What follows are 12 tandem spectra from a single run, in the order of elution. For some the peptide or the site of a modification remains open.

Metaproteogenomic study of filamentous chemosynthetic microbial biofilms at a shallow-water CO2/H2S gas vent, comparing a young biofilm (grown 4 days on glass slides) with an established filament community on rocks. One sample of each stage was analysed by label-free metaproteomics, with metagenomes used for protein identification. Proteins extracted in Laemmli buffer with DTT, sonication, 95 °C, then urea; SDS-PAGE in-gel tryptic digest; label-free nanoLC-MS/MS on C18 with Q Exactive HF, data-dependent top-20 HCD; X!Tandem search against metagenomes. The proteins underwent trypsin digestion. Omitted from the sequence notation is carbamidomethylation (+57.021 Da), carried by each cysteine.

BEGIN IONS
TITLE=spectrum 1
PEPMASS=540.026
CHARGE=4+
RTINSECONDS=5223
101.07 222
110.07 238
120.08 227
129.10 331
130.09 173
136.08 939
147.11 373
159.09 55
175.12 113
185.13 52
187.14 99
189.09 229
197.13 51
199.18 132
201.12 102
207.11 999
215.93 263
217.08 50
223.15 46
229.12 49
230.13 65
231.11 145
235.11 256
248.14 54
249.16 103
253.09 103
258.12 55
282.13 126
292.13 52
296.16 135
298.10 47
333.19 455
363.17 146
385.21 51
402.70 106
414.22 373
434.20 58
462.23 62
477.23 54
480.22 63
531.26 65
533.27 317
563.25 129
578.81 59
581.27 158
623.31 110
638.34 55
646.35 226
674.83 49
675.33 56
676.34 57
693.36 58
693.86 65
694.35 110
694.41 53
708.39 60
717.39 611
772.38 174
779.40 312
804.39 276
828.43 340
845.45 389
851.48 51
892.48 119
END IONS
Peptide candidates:
  HDVQTIIEGPGHVPMHM[Oxidation]IK with an M+2 precursor (very low)
  HDVQTLIEGPGHVPMHM[Oxidation]IK with an M+2 precursor (very low)
  HDVQTIIEGPGHVPM[Oxidation]HMIK with an M+2 precursor (very low)
Observed mass: 2156.075 Da (M+2 peak)
Annotation for the first candidate: y1+ = 147.11 | y1-H2O+ = 129.10 | y9++ = 533.27 | y14-NH3++ = 779.40 | immonium H = 110.07 | immonium Q = 101.07 | y6+ = 772.38 | y1-NH3+ = 130.09 | b5+ = 581.27 | b5-H2O+ = 563.25 | b5-H2O++ = 282.13 | b6+ = 694.35 | b2+ = 253.09 | b4+ = 480.22 | y6-CH4SO+ = 708.39 | b6-H2O+ = 676.34 | y5+ = 675.33 | y12++ = 674.83

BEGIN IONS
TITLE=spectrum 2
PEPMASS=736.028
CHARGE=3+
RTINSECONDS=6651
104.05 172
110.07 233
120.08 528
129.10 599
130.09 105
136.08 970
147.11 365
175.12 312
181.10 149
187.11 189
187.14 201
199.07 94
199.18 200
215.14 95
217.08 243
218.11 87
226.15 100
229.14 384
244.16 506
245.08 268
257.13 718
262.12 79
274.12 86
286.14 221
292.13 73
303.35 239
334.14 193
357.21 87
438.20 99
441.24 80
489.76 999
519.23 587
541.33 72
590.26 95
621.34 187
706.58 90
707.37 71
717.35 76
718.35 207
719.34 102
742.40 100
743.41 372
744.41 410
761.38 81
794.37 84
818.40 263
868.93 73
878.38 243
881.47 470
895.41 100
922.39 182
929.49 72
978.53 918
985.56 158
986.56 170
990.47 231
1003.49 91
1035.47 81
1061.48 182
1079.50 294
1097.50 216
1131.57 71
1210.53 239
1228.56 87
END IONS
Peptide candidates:
  N[Deamidated]ELGIEHTTTMPPENPSLPK (high)
Formula: C95H152N24O34S
Theoretical neutral mass: 2205.0623 Da
Observed mass: 2205.062 Da
Annotation: y9++ = 489.76 | y9+ = 978.53 | y1-H2O+ = 129.10 | y2+ = 244.16 | y8+ = 881.47 | y1+ = 147.11 | b10-H2O+ = 1079.50 | b2+ = 245.08 | a2+ = 217.08 | b8-NH3+ = 878.38 | b11-H2O+ = 1210.53 | immonium H = 110.07 | b10+ = 1097.50 | immonium M = 104.05 | y1-NH3+ = 130.09 | y2-H2O+ = 226.15 | b8+ = 895.41 | int PPEN = 438.20 | b11+ = 1228.56 | b7+ = 794.37 | y8++ = 441.24 | y5+ = 541.33

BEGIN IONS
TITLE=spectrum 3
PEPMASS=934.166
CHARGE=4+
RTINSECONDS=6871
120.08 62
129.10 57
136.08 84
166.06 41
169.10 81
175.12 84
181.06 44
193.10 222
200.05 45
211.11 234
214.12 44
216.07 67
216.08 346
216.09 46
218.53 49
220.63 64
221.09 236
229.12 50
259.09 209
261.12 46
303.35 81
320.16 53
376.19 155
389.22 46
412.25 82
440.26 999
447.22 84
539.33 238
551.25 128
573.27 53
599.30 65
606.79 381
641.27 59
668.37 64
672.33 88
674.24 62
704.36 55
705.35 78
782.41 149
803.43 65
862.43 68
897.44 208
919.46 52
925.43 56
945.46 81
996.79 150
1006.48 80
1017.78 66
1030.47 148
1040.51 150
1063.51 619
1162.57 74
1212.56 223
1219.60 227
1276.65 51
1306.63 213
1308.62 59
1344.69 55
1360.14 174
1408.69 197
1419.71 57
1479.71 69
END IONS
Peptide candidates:
  GYVDMMSDELAFTECDPYKAPVPAM[Oxidation]DNEVPPAR with an M+2 precursor (high)
Formula: C161H243N39O55S4
Theoretical neutral mass: 3730.6300 Da
Observed mass: 3732.635 Da (M+2 peak)
Annotation: y4+ = 440.26 | y11++ = 606.79 | y5+ = 539.33 | b2+ = 221.09 | int EV-H2O = 211.11 | y11+ = 1212.56 | a2+ = 193.10 | y8+ = 897.44 | y13+ = 1408.69 | y7+ = 782.41 | immonium Y = 136.08 | y1+ = 175.12 | int AP = 169.10 | y14+ = 1479.71 | y4++ = 220.63 | y6+ = 668.37 | immonium F = 120.08 | int PAM[Oxidation]DNE = 674.24 | y13-CH4SO+ = 1344.69 | b3+ = 320.16 | int EV = 229.12 | int PYK = 389.22 | int PY = 261.12

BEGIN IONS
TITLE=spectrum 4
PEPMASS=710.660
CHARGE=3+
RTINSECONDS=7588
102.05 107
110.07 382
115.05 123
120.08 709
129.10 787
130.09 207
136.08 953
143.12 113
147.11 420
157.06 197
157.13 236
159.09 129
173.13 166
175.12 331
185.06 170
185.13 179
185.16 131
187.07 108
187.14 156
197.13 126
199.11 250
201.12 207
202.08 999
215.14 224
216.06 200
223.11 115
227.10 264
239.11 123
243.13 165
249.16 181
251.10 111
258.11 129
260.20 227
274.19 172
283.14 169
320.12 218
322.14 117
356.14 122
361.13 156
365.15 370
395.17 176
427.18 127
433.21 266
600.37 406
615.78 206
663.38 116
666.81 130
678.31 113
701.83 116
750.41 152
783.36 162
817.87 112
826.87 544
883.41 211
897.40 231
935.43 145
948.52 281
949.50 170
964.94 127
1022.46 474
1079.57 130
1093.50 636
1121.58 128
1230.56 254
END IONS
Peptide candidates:
  SNYISYATHASW[Dioxidation]QWEVR (low)
  SNYISYATHASWQW[Dioxidation]EVR (low)
Localization is not certain.
Observed mass: 2128.958 Da
Annotation for the first candidate: b2+ = 202.08 | immonium Y = 136.08 | y8+ = 1093.50 | y13++ = 826.87 | y7+ = 1022.46 | immonium H = 110.07 | b3+ = 365.15 | y1+ = 175.12 | y9+ = 1230.56 | y14++ = 883.41 | int IS = 201.12 | y9++ = 615.78 | y2+ = 274.19 | b2-NH3+ = 185.06 | int IS-CO = 173.13 | y12++ = 783.36 | y6+ = 935.43 | immonium W = 159.09 | y15++ = 964.94 | int TH = 239.11 | int SYA = 322.14 | y11++ = 701.83 | int SY-CO = 223.11 | y13-H2O++ = 817.87 | int SY = 251.10 | immonium E = 102.05

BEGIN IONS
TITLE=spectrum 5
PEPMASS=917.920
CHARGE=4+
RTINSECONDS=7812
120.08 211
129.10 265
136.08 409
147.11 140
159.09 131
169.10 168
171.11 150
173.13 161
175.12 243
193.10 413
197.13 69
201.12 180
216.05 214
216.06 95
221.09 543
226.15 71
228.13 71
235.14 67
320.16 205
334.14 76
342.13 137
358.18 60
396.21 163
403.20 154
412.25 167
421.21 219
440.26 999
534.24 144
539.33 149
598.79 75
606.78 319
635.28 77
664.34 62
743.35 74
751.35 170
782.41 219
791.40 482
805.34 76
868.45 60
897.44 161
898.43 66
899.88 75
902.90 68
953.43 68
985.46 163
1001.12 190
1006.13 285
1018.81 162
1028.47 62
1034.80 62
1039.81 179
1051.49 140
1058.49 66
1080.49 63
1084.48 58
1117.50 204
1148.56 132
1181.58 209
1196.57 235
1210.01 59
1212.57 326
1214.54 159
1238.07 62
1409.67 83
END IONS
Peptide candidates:
  GYVEM[Oxidation]TPEDMAFSEPDPYKAPVPAMDNEVPPAR with an M+2 precursor (very low)
  GYVEMTPEDM[Oxidation]AFSEPDPYKAPVPAMDNEVPPAR with an M+2 precursor (very low)
  GYVEMTPEDMAFSEPDPYKAPVPAM[Oxidation]DNEVPPAR with an M+2 precursor (very low)
  GYVEMTPEDMAFSEPDPYKAPVP[Oxidation]AMDNEVPPAR with an M+2 precursor (very low)
Localization is not certain.
Observed mass: 3667.651 Da (M+2 peak)
Annotation for the first candidate: y4+ = 440.26 | b2+ = 221.09 | a2+ = 193.10 | immonium Y = 136.08 | y1+ = 175.12 | y11+ = 1196.57 | y7+ = 782.41 | immonium F = 120.08 | b3+ = 320.16 | y8+ = 897.44 | y5+ = 539.33 | int PED = 342.13 | y11++ = 598.79 | y9+ = 1028.47

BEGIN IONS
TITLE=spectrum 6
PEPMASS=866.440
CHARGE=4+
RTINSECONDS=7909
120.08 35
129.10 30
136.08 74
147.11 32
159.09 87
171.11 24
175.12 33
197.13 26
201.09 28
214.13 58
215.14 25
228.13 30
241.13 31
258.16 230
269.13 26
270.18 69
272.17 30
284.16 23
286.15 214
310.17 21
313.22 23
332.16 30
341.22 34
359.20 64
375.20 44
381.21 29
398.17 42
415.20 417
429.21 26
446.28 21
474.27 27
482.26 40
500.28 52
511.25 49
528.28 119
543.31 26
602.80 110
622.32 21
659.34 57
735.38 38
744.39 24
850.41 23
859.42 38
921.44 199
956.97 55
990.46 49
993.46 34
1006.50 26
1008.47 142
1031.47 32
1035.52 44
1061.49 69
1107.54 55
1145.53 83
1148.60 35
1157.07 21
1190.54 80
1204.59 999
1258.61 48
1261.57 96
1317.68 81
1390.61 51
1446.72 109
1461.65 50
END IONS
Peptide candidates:
  RAAEYMTHAPLGSLNSVGGVATEINSVNYVSPR with an M+2 precursor (high)
Formula: C149H238N44O49S
Theoretical neutral mass: 3459.7205 Da
Observed mass: 3461.731 Da (M+2 peak)
Annotation: b24-H2O++ = 1204.59 | int NSVN = 415.20 | immonium Y = 136.08 | y3+ = 359.20 | b19++ = 956.97 | y9+ = 1035.52 | y6+ = 735.38 | y10+ = 1148.60 | y1+ = 175.12 | b9+ = 1031.47 | int GVA = 228.13 | y2+ = 272.17 | b20++ = 1006.50 | int VSP = 284.16 | b16++ = 850.41 | b23++ = 1157.07

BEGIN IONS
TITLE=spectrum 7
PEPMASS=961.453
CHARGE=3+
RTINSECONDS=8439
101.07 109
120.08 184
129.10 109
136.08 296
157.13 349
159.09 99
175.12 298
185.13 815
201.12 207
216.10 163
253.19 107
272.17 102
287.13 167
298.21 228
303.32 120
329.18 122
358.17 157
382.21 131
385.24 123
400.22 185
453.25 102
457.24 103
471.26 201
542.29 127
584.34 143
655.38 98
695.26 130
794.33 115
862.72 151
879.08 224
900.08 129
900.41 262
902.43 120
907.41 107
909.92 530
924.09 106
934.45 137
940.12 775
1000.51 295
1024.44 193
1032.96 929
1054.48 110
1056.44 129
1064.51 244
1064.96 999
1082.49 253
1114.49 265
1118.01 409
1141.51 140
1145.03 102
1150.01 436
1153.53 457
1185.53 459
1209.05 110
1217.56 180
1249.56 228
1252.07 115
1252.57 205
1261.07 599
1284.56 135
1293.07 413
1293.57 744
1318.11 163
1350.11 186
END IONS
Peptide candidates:
  LAISQAAVPFIYGNYGDQNAM[Oxidation]ASGITR with a calcium ion in place of two protons (+37.947 Da); the site is not settled (very low)
  LAISQAAVPFIYGNYGDQNAM[Oxidation]ASGLTR with a calcium ion in place of two protons (+37.947 Da) (unlocalised) (very low)
Leucine and isoleucine cannot be told apart here.
Observed mass: 2881.337 Da
Annotation for the first candidate: y19++ = 1064.96 | y19-CH4SO++ = 1032.96 | b2+ = 185.13 | precursor-CH4SO+++ = 940.12 | y24++ isotope = 1293.57 | y24-CH4SO++ = 1261.07 | y22++ = 1185.53 | y22-CH4SO++ = 1153.53 | y21++ = 1150.01 | y24++ = 1293.07 | y21-CH4SO++ = 1118.01 | a2+ = 157.13 | y1+ = 175.12 | immonium Y = 136.08 | y10-CH4SO+ = 1000.51 | y20++ = 1114.49 | y25+++ isotope = 900.41 | y20-CH4SO++ = 1082.49 | y10+ = 1064.51 | b3+ = 298.21 | y23++ = 1249.56 | int AISQ = 400.22 | immonium F = 120.08 | y23-CH4SO++ = 1217.56 | int SQA = 287.13 | int ASG = 216.10 | int SQAA = 358.17 | b6+ = 584.34 | y24-NH3++ = 1284.56 | y19-NH3++ = 1056.44 | y25+++ = 900.08 | b4+ = 385.24 | int ISQ = 329.18 | immonium Q = 101.07 | b7+ = 655.38

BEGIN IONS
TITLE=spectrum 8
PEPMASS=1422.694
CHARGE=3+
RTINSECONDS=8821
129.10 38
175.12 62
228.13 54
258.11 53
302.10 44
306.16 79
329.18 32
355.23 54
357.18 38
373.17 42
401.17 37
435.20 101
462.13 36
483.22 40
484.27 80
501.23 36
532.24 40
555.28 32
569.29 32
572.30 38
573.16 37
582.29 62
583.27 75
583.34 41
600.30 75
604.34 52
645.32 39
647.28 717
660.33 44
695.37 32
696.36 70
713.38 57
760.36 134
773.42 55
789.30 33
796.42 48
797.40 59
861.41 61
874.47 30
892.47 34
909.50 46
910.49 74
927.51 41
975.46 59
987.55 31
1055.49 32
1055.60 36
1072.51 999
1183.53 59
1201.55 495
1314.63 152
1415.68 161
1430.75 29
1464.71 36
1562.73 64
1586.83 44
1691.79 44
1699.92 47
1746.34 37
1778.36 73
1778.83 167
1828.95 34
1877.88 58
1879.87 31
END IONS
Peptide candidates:
  LNTGDVITLKPYDGVIECNGEVVSEFTIEPNTLPDEMR with an M+1 precursor (high)
Formula: C185H294N46O65S2
Theoretical neutral mass: 4264.0556 Da
Observed mass: 4265.060 Da (M+1 peak)
Annotation: y9+ = 1072.51 | y5+ = 647.28 | y10+ = 1201.55 | y15+ = 1778.83 | y12+ = 1415.68 | y11+ = 1314.63 | y6+ = 760.36 | y3+ = 435.20 | y2+ = 306.16 | b6-NH3+ = 583.27 | b6+ = 600.30 | b9-NH3+ = 910.49 | b7-NH3+ = 696.36 | y13+ = 1562.73 | b6-H2O+ = 582.29 | y1+ = 175.12 | y7+ = 861.41 | y8+ = 975.46 | y10-H2O+ = 1183.53 | b8-NH3+ = 797.40 | y16+ = 1877.88 | b7+ = 713.38 | b2+ = 228.13 | b8-H2O+ = 796.42 | b16+ = 1699.92 | b9-H2O+ = 909.50 | y14+ = 1691.79 | b15+ = 1586.83 | int TGDV = 373.17 | b9+ = 927.51 | int PYDGV = 532.24 | b5-H2O+ = 483.22 | int PYDGVI = 645.32 | a6+ = 572.30 | b10+ = 1055.60 | b5+ = 501.23 | b17+ = 1828.95 | b7-H2O+ = 695.37 | y9-NH3+ = 1055.49 | b3+ = 329.18 | b13+ = 1430.75

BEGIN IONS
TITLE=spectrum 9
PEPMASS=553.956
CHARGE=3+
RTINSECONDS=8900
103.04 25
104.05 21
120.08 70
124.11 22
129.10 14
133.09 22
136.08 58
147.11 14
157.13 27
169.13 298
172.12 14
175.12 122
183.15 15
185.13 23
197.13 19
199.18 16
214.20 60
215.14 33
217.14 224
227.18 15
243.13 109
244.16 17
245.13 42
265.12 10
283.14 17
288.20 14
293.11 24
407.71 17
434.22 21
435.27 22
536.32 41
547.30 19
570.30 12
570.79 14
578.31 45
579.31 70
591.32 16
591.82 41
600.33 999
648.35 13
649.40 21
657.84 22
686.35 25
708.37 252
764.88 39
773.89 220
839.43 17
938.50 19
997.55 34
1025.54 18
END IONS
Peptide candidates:
  IMTDPFVGQLTFIR + a sodium ion in place of a proton (+21.982 Da) (site open) (high)
Observed mass: 1658.846 Da
Annotation: y12++ = 708.37 | a2+ = 217.14 | y13++ = 773.89 | y1+ = 175.12 | immonium F = 120.08 | b2+ = 245.13 | y4+ = 536.32 | y13-H2O++ = 764.88 | y11++ = 657.84 | y3+ = 435.27 | immonium M = 104.05 | y5+ = 649.40 | y2+ = 288.20

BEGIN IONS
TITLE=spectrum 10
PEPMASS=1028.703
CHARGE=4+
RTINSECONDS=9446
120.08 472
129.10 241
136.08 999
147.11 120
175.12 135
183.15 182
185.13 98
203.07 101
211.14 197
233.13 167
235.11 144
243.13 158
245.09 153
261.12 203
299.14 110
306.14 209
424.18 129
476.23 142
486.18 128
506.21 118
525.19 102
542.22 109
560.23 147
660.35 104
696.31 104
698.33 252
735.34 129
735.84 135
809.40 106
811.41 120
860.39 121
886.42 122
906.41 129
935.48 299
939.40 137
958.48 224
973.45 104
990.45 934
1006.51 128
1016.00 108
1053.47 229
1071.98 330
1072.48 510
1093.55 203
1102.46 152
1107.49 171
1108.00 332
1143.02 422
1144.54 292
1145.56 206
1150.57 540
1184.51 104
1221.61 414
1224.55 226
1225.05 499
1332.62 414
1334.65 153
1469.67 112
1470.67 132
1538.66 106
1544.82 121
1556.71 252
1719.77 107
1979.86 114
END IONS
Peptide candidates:
  GVDSSNPM[Oxidation]FNTFANYYAAYPYYSHGMWFITQMYR with an M+3 precursor (moderate)
  GVDSSNP[Oxidation]MFNTFANYYAAYPYYSHGMWFITQMYR with an M+3 precursor (very low)
Localization is not certain.
Observed mass: 4110.783 Da (M+3 peak)
Annotation for the first candidate: immonium Y = 136.08 | y15++ = 990.45 | y16++ isotope = 1072.48 | y19++ isotope = 1225.05 | immonium F = 120.08 | y18++ = 1143.02 | y10+ = 1332.62 | y17++ isotope = 1108.00 | y16++ = 1071.98 | y5+ = 698.33 | y12+ = 1556.71 | a2+ = 129.10 | y25+++ = 1053.47 | y19++ = 1224.55 | y7+ = 958.48 | int YAA = 306.14 | int YP = 261.12 | y17++ = 1107.49 | int YP-CO = 233.13 | int PM[Oxidation] = 245.09 | b6+ = 560.23 | int YA = 235.11 | y11++ isotope = 735.84 | y1+ = 175.12 | y11+ isotope = 1470.67 | int YPY = 424.18 | y11++ = 735.34 | y13++ = 860.39 | y6+ = 811.41 | int NPM[Oxidation]F = 506.21 | y11+ = 1469.67 | b6-H2O+ = 542.22 | y13+ = 1719.77 | int DS = 203.07

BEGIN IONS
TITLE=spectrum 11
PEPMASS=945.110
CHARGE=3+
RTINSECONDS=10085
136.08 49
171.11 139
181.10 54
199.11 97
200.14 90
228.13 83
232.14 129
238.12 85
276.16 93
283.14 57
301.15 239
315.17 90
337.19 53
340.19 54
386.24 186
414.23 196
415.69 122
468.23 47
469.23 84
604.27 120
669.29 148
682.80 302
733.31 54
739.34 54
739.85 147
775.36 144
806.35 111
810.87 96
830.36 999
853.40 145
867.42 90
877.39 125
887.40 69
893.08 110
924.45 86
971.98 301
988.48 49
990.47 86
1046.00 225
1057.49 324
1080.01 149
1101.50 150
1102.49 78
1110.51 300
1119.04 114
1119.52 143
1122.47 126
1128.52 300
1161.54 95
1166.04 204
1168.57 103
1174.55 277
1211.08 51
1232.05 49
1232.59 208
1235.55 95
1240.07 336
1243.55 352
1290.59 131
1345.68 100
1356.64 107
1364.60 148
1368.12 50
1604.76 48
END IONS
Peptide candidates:
  VGPTMEEDELIQLIDALNPENEEGR plus a sodium ion in place of a proton (+21.982 Da), site not determined (high)
Observed mass: 2832.308 Da
Annotation: y7+ = 830.36 | y11+ = 1243.55 | y21++ = 1240.07 | y9+ = 1057.49 | y10-H2O+ = 1110.51 | y10+ = 1128.52 | y20++ = 1174.55 | y20-NH3++ = 1166.04 | b12+ = 1364.60 | int PT-CO = 171.11 | y22++ = 1290.59 | y2+ = 232.14 | y7++ = 415.69 | y5+ = 604.27 | y23+++ = 893.08 | y12+ = 1356.64 | int PT = 199.11 | int LN-CO = 200.14 | int LN = 228.13 | y3++ = 181.10 | y6+ = 733.31 | b4-H2O+ = 337.19 | b5-H2O+ = 468.23

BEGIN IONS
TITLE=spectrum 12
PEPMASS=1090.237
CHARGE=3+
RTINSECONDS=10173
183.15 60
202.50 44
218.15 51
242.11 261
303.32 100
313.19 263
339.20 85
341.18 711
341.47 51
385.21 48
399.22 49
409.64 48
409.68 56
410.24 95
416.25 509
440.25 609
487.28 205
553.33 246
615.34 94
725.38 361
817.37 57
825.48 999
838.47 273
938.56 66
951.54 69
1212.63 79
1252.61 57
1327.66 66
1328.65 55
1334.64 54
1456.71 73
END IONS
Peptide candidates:
  [Delta:H(2)C(2)]-TGGVVIGDIIAPIFFNTAEDGGCIPIQAPTAK (high)
Theoretical neutral mass: 3267.6850 Da
Observed mass: 3267.689 Da
Annotation: y8+ = 825.48 | b4+ = 341.18 | b5+ = 440.25 | y4+ = 416.25 | b8+ = 725.38 | b9+ = 838.47 | a4+ = 313.19 | b3+ = 242.11 | b6+ = 553.33 | y5+ = 487.28 | int PIQA = 410.24 | y6+ = 615.34 | int PIQ = 339.20 | y12+ = 1212.63 | y14+ = 1456.71 | b10+ = 951.54 | y9+ = 938.56 | y13+ = 1327.66 | y2+ = 218.15 | y4-NH3+ = 399.22 | int VIGD = 385.21